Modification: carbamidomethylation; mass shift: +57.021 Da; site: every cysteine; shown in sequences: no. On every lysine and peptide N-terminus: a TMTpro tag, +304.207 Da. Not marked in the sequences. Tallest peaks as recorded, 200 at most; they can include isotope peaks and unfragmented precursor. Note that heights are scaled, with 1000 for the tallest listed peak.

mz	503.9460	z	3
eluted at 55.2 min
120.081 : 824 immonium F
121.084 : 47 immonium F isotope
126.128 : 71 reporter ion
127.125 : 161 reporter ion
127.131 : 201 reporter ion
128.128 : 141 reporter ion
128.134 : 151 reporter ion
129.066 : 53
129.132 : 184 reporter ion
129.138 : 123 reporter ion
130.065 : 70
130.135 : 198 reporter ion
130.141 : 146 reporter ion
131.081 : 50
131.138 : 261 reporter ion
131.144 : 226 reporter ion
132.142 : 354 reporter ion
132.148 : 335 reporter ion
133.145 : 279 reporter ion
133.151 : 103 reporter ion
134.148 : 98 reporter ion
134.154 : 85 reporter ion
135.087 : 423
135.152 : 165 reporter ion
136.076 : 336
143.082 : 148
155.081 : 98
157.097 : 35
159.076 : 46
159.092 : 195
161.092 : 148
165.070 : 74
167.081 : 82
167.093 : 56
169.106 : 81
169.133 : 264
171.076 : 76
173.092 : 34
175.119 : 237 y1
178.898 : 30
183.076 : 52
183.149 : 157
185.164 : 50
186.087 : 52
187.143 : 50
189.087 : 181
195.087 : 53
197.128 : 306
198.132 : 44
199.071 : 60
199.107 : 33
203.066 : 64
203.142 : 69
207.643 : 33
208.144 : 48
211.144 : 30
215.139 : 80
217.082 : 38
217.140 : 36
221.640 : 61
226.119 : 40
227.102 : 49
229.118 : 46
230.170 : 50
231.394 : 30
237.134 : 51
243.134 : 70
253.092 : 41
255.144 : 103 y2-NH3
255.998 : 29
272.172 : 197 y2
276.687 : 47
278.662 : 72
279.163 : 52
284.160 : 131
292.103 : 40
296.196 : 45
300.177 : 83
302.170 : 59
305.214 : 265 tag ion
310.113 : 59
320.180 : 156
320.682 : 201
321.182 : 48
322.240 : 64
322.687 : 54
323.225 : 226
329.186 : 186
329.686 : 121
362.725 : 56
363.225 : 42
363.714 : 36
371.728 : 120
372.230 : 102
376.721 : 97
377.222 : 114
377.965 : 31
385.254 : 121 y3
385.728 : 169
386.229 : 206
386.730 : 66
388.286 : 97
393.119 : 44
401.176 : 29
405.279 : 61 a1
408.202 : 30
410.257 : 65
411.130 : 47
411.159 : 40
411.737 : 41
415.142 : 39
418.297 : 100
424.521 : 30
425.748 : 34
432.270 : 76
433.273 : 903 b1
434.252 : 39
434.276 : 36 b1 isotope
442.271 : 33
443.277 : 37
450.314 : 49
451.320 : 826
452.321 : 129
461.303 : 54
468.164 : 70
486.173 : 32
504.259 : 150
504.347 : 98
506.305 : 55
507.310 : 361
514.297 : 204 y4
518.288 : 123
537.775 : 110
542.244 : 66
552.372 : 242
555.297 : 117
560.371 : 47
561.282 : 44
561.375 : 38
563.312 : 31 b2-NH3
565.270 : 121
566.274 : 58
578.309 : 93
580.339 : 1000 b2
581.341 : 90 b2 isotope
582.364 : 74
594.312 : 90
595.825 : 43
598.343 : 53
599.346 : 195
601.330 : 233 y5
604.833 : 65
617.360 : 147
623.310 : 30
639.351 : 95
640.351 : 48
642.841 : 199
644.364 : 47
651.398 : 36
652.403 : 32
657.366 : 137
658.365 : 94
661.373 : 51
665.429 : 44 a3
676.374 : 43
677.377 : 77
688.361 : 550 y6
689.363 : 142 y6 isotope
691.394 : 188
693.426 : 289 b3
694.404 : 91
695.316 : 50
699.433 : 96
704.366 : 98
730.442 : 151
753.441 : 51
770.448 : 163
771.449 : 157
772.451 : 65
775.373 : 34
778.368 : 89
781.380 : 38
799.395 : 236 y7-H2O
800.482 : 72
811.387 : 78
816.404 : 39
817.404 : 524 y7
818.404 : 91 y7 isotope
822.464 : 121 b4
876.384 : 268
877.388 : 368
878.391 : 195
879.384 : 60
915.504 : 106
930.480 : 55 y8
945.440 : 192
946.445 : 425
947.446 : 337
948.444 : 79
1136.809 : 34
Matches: {"QFLESSELPR": "almost certain, 99%"}
Modifications: only the fixed ones | Share of listed intensity explained: 38% | Backbone bonds with an ion: 9 of 9 | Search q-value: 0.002 | Order taken from the database: none

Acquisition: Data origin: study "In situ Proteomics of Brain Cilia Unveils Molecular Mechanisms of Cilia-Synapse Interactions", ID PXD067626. Derived from Mus musculus. Conditions of this sample: extract: streptavidin-enriched biotinylated proteins; fraction: fraction 5. Protein digestion was performed with trypsin. Fragmentation used: HCD.